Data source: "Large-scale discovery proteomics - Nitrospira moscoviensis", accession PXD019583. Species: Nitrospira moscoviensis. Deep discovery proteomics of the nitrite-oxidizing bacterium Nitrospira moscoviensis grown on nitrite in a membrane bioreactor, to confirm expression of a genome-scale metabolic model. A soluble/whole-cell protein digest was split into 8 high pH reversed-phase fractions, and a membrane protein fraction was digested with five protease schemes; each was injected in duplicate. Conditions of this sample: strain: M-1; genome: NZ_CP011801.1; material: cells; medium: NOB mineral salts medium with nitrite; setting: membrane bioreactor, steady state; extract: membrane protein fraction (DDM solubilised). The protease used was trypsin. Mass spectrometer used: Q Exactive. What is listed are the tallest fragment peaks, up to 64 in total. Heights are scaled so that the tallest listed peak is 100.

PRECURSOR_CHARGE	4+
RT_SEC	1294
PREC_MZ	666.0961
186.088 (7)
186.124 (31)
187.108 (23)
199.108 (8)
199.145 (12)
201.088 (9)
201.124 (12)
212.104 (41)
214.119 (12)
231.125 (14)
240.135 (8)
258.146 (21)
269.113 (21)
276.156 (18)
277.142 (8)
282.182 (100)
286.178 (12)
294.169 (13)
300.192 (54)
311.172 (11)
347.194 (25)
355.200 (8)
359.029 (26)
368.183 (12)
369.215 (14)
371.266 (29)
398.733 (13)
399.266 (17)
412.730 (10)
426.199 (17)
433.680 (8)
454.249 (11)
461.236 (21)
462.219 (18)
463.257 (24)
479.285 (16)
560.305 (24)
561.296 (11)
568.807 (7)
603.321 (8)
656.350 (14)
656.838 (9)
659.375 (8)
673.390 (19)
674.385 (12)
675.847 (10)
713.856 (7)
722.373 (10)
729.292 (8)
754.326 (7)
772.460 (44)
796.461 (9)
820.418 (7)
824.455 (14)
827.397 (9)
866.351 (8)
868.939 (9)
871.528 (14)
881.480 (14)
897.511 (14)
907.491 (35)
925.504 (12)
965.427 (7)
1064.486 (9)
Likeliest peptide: GKHRPTFTPNVDMGDHVVIVNAEK
Reliability: 0.99
Chemical formula: C116H185N35O35S | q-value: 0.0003 | Source protein: Large ribosomal subunit protein uL13 (rplM, A0A0K2GC42) | Protein positions: 38-61 | Precursor neutral mass: 2660.355 Da | Stretches of unproven order: G1-K2, H3-R4, P5-F7, M13-D15, E23-K24
Peak annotations: 772.460 is y7; 907.491 is b8-H2O; 186.124 is b2; 347.194 is y3; 560.305 is y5; 463.257 is b8++; 461.236 is y4; 258.146 is y2-H2O; 673.390 is y6; 276.156 is y2; 426.199 is PNVD internal; 479.285 is b4; 897.511 is a8; 824.455 is b7; 871.528 is y8; 231.125 is y4++; 925.504 is b8; 454.249 is b8-H2O++; 311.172 is PNV internal; 412.730 is b7++; 675.847 is b12++; 796.461 is a7; 868.939 is y16++; 827.397 is b15++; 659.375 is b6-H2O; 713.856 is y13++; 820.418 is y15++; 568.807 is b10++